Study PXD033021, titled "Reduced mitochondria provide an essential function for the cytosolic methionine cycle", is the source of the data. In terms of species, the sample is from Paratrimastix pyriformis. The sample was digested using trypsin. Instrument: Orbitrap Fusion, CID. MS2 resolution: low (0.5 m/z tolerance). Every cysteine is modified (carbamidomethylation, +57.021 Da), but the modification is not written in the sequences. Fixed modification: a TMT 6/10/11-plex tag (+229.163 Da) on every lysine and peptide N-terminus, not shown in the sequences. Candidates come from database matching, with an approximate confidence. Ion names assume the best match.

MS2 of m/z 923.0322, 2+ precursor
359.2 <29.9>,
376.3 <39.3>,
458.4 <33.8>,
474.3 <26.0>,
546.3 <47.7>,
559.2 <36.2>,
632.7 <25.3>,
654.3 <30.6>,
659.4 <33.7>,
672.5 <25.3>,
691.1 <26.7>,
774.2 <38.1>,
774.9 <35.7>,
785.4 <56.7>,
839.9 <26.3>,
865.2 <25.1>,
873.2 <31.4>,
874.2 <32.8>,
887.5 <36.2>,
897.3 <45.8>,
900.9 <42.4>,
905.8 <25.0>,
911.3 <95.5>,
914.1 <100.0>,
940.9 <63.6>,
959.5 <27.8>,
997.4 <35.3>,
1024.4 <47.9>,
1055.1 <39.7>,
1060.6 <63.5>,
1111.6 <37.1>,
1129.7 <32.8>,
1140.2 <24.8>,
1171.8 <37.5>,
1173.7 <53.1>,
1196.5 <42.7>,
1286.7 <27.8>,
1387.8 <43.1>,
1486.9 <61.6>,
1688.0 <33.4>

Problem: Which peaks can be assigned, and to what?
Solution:
* 359.2 = b1
* 458.4 = b2
* 474.3 = y4
* 559.2 = b3
* 672.5 = b4
* 914.1 = parent-H2O++
* 959.5 = y8
* 1060.6 = y9
* 1129.7 = b8
* 1173.7 = y10
* 1286.7 = y11
* 1387.8 = y12
* 1486.9 = y13

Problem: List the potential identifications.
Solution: {"EVTLITNEIEVLSR": "high"}

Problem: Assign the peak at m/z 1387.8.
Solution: The ion observed at m/z 1387.8 is y12. It represents the last 12 residues (TLITNEIEVLSR), charge 1+.

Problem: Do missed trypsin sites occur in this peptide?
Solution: There are none.

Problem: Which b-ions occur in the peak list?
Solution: b1, b2, b3, b4 and b8.